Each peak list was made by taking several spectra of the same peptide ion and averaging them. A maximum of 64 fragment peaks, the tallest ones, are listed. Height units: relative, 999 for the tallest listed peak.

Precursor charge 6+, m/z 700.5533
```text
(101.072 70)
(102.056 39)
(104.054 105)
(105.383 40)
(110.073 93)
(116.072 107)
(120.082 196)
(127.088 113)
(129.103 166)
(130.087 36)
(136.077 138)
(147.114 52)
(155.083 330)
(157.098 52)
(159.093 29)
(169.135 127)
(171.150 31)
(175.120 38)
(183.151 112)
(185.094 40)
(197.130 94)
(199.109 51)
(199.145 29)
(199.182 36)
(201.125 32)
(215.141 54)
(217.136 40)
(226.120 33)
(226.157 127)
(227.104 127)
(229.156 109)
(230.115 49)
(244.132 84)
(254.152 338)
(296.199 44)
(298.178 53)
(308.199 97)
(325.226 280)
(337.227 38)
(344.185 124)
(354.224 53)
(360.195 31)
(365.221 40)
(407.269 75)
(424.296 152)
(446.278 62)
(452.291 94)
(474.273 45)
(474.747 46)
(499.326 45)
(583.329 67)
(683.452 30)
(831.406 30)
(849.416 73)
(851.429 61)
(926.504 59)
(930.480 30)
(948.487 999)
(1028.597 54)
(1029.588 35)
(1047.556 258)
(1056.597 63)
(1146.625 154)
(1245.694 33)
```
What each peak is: 147.114 y1+, 499.326 y5+, 683.452 y7+, 185.094 b2+, 298.178 b3+, 129.103 y1-H2O+, 130.087 y1-NH3+, 201.125 y2-NH3+, 157.098 a2+, 101.072 Q immonium, 102.056 E immonium, 104.054 M immonium, 110.073 H immonium, 136.077 Y immonium
Best hit: SPLLTPEKAIELLGTMQGGYNIHPLIDALDDAKLAPIAAK [tentative, 60%]

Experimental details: Species of origin: Escherichia coli. Fragmentation was carried out by HCD.